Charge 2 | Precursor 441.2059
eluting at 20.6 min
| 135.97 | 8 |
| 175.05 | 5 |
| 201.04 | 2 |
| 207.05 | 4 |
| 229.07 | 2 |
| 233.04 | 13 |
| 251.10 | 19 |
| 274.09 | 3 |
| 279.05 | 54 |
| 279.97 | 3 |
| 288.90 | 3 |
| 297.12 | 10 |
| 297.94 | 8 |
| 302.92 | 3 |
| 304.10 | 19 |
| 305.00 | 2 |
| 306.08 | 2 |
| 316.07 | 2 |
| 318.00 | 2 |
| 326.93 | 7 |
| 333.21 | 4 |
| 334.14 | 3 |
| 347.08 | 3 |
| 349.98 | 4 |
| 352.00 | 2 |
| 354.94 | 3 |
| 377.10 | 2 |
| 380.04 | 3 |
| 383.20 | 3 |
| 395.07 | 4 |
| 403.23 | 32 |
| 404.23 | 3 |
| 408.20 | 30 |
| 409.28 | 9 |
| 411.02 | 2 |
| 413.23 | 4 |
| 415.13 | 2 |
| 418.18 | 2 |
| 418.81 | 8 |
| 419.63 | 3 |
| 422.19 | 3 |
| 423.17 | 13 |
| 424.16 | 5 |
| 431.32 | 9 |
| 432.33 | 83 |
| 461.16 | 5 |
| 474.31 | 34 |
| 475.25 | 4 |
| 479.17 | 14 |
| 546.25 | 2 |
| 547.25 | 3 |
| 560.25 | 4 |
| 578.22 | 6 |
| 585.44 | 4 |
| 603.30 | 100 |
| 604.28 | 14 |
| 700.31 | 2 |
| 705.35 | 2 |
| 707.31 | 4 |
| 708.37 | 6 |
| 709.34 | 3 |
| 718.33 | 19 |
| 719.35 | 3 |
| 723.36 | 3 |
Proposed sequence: YDEAVER 99%
PTMs: none | Molecular formula: C37H56N10O15 | Calculated mass: 880.3927 Da | Error: +5.2 ppm | Share of listed intensity explained: 72% | Backbone bonds with an ion: 6 of 6 | Protein's organism: Acidithiobacillus caldus | Order not shown by the fragments: none
Labelled peaks: 175.05: y1, 251.10: a2, 279.05: b2, 304.10: y2, 380.04: a3, 403.23: y3, 404.23: y3 iso1, 408.20: b3, 409.28: b3 iso1, 432.33: precursor-H2O²⁺, 461.16: b4-H2O, 474.31: y4, 475.25: y4 iso1, 479.17: b4, 560.25: b5-H2O, 578.22: b5, 603.30: y5, 604.28: y5 iso1, 700.31: y6-H2O, 707.31: b6, 718.33: y6, 719.35: y6 iso1

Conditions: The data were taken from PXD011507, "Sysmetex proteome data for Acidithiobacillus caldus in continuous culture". Species sampled: Acidithiobacillus caldus. Reference proteome of the acidophilic sulfur-oxidising bacterium Acidithiobacillus caldus grown axenically in continuous culture, part of a biomining project studying planktonic and biofilm cells of single and mixed acidophile cultures on chalcopyrite. Recorded for this sample: strain: DSM 8584; genome: GCF_000175575.2; setting: axenic continuous culture, 38 °C; medium: Mackintosh basal salt medium with 5 mM potassium tetrathionate, pH 2.0. Cleaved with trypsin. Data were collected with CID fragmentation on LTQ Orbitrap Elite. Fragment tolerance: 0.5 m/z.